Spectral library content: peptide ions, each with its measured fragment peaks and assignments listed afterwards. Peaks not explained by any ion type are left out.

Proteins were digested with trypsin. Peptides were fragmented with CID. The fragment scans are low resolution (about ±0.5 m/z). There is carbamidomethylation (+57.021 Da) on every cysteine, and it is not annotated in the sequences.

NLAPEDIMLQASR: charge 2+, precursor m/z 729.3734
228.11 11 b2
299.13 17 b3
574.27 7 y5
580.40 32 y10^2
615.99 31 y11^2
705.18 11 y6
720.46 27 precursor-18^2
1125.51 6 b10
1159.55 100 y10
1160.58 40 y10 isotope
1196.50 6 b11
1230.59 14 y11
1231.67 7 y11 isotope
Reliability: near certain, 99%

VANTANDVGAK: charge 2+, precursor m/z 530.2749
457.20 12 b5
480.81 50 y10^2
520.93 100 precursor-18^2
603.32 15 y6
674.32 15 y7
775.40 10 y8
889.44 12 y9
Reliability: near certain, 99%